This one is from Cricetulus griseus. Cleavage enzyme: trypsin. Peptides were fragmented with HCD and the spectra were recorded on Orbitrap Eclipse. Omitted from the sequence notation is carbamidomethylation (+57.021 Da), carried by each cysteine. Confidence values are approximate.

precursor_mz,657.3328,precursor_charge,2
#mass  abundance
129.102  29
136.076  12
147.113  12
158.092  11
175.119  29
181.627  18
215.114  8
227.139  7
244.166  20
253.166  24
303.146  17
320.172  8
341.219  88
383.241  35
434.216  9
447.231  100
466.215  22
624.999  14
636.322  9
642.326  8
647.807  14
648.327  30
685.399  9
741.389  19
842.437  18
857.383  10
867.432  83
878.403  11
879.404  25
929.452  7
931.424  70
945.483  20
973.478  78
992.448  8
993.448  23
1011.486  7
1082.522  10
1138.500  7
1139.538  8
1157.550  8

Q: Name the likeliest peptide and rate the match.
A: (ac)-ALRPSQGDGSAGR
Match probability: 0.99

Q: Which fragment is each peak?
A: 175.119 is y1; 447.231 is y5; 931.424 is y10; 466.215 is y10++; 227.139 is b2; 383.241 is b3; 867.432 is b8; 434.216 is b8++; 1011.486 is b10; 1082.522 is b11; 1139.538 is b12; 158.092 is y1-NH3; 215.114 is y2-NH3; 648.327 is p-H2O++

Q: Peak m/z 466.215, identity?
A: mz=466.215; ion=y10++; description=the last 10 residues (PSQGDGSAGR), charge 2+

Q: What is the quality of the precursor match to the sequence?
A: Error in ppm: +2.0 (calculated m/z 657.3315).

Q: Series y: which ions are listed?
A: y1, y5 and y10.